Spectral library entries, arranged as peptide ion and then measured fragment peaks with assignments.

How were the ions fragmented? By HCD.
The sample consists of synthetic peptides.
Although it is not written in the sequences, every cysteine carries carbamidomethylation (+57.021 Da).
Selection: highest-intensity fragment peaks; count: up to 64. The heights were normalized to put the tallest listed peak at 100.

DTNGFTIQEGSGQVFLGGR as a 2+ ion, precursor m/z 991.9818
110.070  12%; 120.081  34% <imm. F>; 136.075  16%; 158.092  13% <y1-NH3>; 172.071  22% <int(NG)>; 175.119  47% <y1>; 177.100  11%; 178.204  12%; 185.164  17%; 189.086  14% <a2>
199.071  16% <b2-H2O>; 215.138  14% <int(TI)>; 216.098  12% <int(TN)>; 217.081  21% <b2>; 227.101  10%; 232.139  16% <y2>; 242.148  11% <int(IQ)>; 244.092  12%; 249.122  13% <int(FT)>; 257.088  24%
272.135  17% <y3-NH3>; 272.170  15%; 273.119  20% <int(TNG)>; 274.117  10%; 283.139  15%; 288.134  15% <int(GFT-H2O)>; 289.161  69% <y3>; 291.137  13%; 306.145  11% <int(GFT)>; 313.115  14% <b3-H2O>
319.135  18%; 358.163  12%; 370.134  11% <b4-H2O>; 375.165  14%; 385.147  24%; 385.216  10% <y4-NH3>; 388.146  45% <b4>; 402.174  24%; 402.244  36% <y4>; 403.160  21%
420.187  11% <int(TNGF)>; 441.176  11%; 490.195  17%; 549.317  54% <y5>; 570.216  15%; 601.228  11%; 618.245  10% <b6-H2O>; 622.287  10%; 648.388  21% <y6>; 669.291  10%
686.313  13%; 820.444  12%; 833.459  30% <y8>; 920.486  21% <y9>; 977.516  100% <y10>; 1088.536  17% <y11-H2O>; 1106.560  56% <y11>; 1216.614  23% <y12-H2O>; 1217.589  39% <y12-NH3>; 1234.612  79% <y12>
1347.710  44% <y13>; 1348.677  25%; 1448.744  47% <y14>; 1595.803  11% <y15>
ID confidence: very strong

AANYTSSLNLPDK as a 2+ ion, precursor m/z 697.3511
115.087  17% <a2>; 129.102  4% <y1-H2O>; 130.086  2% <y1-NH3>; 136.076  12% <imm. Y>; 143.081  18% <b2>; 147.113  10% <y1>; 186.087  8% <int(AN)>; 212.103  3%; 213.087  5% <int(PD)>; 228.134  5% <int(LN)>
233.092  5%; 237.123  3% <int(YT-CO)>; 250.118  31% <int(NY-CO)>; 257.124  41% <b3>; 261.091  3%; 261.123  3%; 262.140  11% <y2>; 265.118  4% <int(YT)>; 278.113  11% <int(NY)>; 304.128  3%
313.150  3%; 315.166  4% <int(SLN)>; 334.140  3%; 341.181  8% <y3-H2O>; 344.124  3%; 349.150  3% <int(ANY)>; 359.192  100% <y3>; 361.150  5% <int(NYT-H2O)>; 362.131  3%; 375.166  6%
379.161  4% <int(NYT)>; 392.192  13% <a4>; 402.198  7% <int(SSLN)>; 415.160  7%; 420.186  6% <b4>; 428.253  2% <int(SLNL)>; 432.190  3%; 433.171  3%; 472.276  19% <y4>; 476.213  4%
485.235  3%; 486.205  3%; 498.255  2%; 503.241  5%; 504.202  3%; 515.283  6%; 521.234  4% <b5>; 569.293  3% <y10++>; 581.295  3%; 586.320  14% <y5>
598.320  4%; 599.309  3%; 616.331  7%; 617.316  3%; 631.294  2%; 699.403  9% <y6>; 779.394  3%; 786.435  19% <y7>; 873.467  47% <y8>; 956.504  3% <y9-H2O>
974.514  58% <y9>; 1137.578  15% <y10>; 1234.603  2% <y11-NH3>; 1251.626  5% <y11>
ID confidence: very strong

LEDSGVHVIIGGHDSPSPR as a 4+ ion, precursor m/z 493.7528
110.071  88% <imm. H>; 175.119  6% <y1>; 185.165  10% <int(VI-CO)>; 197.129  6%; 199.181  8%; 209.140  21% <int(VH-CO)>; 213.160  8% <int(VI)>; 215.139  100% <a2>; 227.066  7% <int(ED-H2O)>; 237.135  31% <int(VH)>
242.077  20% <int(DSG-H2O)>; 243.134  35% <b2>; 245.077  6% <int(ED)>; 253.093  7% <int(HD)>; 255.145  13% <y2-NH3>; 260.088  7% <int(DSG)>; 272.172  7% <y2>; 294.156  7% <int(GVH)>; 331.161  8%; 332.208  7%
350.219  10% <int(HVI)>; 367.136  8% <int(GGHD)>; 371.120  8%; 381.188  9% <int(SGVH)>; 398.191  34% <y7++>; 415.220  8%; 426.701  11% <y8++>; 455.213  35% <y9++>; 456.258  64% <y4>; 457.909  44% <y13+++>
468.221  6%; 480.256  6%; 496.215  19%; 509.939  10% <y15+++>; 510.275  11% <y15+++ iso1>; 511.755  37% <y10++>; 522.784  7%; 532.947  8%; 536.781  14%; 538.950  44% <y16+++>
543.289  98% <y5>; 568.297  40% <y11++>; 571.290  16%; 577.290  55% <y17+++>; 594.293  17%; 595.285  19%; 607.247  10%; 608.307  10%; 608.634  10%; 614.304  49%
617.832  27% <y12++>; 620.307  23% <y18+++>; 625.258  8%; 649.810  8%; 658.316  70% <y6>; 686.360  28% <y13++>; 706.314  7%; 708.369  9%; 724.326  8%; 852.397  6% <y8>
909.419  30% <y9>; 935.495  6%; 1022.502  16% <y10>; 1135.587  15% <y11>
ID confidence: very strong

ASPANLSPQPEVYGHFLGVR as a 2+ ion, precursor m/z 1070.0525
115.086  5%; 141.102  4% <int(PA-CO)>; 169.097  10% <int(PA)>; 175.119  8% <y1>; 186.124  5%; 198.123  4% <int(PQ-CO)>; 226.118  15% <int(PQ)>; 228.134  8% <a3>; 238.118  10% <b3-H2O>; 255.144  4%
256.129  5% <b3>; 283.140  52% <int(PAN)>; 299.170  3% <a4>; 300.167  5%; 325.150  3%; 326.170  4% <int(PEV)>; 327.167  5% <b4>; 331.208  8% <y3>; 368.230  9%; 370.172  8% <int(SPAN)>
396.231  16%; 423.198  4% <b5-H2O>; 424.182  10% <b5-NH3>; 438.235  4%; 441.208  6% <b5>; 444.291  7% <y4>; 448.216  6%; 455.260  6%; 465.251  6%; 466.230  9%
483.258  16% <int(PANLS)>; 509.272  5%; 519.256  4%; 526.296  3% <a6>; 536.284  6% <b6-H2O>; 537.269  9% <b6-NH3>; 554.293  11% <b6>; 591.368  7% <y5>; 596.306  4%; 606.288  6%
623.314  5% <b7-H2O>; 624.300  7% <b7-NH3>; 637.337  14% <y11++>; 641.326  7% <b7>; 690.352  3%; 692.355  4% <y12-H2O++>; 728.427  6% <y6>; 749.893  4% <y13++>; 750.397  5% <y13++ iso1>; 785.440  15% <y7>
948.501  19% <y8>; 1047.570  13% <y9>; 1256.638  4% <y11-NH3>; 1273.668  73% <y11>; 1324.685  3%; 1401.738  6% <y12>; 1402.733  7% <y12 iso1>; 1481.748  7% <y13-NH3>; 1498.781  100% <y13>; 1568.778  4% <y14-NH3>
1585.812  35% <y14>; 1698.898  5% <y15>; 1699.880  6%; 1700.912  4%
ID confidence: very strong

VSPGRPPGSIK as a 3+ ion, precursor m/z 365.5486
111.092  3%; 114.091  2%; 129.102  14% <y1-H2O>; 130.086  15% <y1-NH3>; 136.076  2%; 141.102  3%; 147.113  22% <y1>; 157.097  2%; 159.113  34% <a2>; 187.108  21% <b2>
260.196  4% <y2>; 269.161  1%; 287.942  1%; 303.515  47% <y9+++>; 311.182  8% <int(PGR)>; 316.168  3%; 325.174  7%; 347.231  1% <y3>; 348.168  1%; 358.713  3%
367.719  8%; 372.710  2%; 381.716  3%; 390.721  3%; 398.214  2% <int(SPGR)>; 404.251  1% <y4>; 406.243  20% <y8++>; 411.236  1%; 445.764  6% <y9-H2O++>; 446.260  8% <y9-NH3++>
454.769  100% <y9++>; 483.283  1%; 489.282  3% <y10-H2O++>; 498.285  25% <y10++>; 501.306  1% <y5>; 503.278  2%; 552.291  2%; 562.311  3% <int(PGRPPG)>; 580.348  1% <y6-H2O>; 598.356  8% <y6>
621.344  2%; 631.330  10%; 637.379  1%; 649.341  19%; 665.378  2%; 734.431  16%; 736.366  4%; 762.426  13%; 780.440  2%; 794.455  1% <y8-NH3>
811.479  5% <y8>; 821.463  3%; 849.456  3%
ID confidence: very strong